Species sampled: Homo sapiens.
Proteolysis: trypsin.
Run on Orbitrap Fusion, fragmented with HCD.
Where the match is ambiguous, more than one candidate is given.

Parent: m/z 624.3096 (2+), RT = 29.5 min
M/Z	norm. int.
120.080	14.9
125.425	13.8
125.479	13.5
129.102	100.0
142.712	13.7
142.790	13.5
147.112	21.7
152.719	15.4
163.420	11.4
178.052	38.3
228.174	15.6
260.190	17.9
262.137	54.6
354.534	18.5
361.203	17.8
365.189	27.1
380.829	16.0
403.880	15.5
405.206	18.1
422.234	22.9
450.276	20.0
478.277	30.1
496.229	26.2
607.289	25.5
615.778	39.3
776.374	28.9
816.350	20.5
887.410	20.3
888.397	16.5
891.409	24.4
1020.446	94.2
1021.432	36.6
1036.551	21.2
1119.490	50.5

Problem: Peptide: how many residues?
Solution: Residues: 11.

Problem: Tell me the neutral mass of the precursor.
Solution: Mass (neutral) 1246.605 Da, computed as (m/z − 1.00728) × 2.

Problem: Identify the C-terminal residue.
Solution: It is lysine (K).

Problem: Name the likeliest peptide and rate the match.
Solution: KVEDSEQAVDK [99%]

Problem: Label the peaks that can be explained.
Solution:
mz,ion
129.102,y1-H2O+
147.112,y1+
228.174,b2+
262.137,y2+
361.203,y3+
776.374,y7+
887.410,b8+
891.409,y8+
1020.446,y9+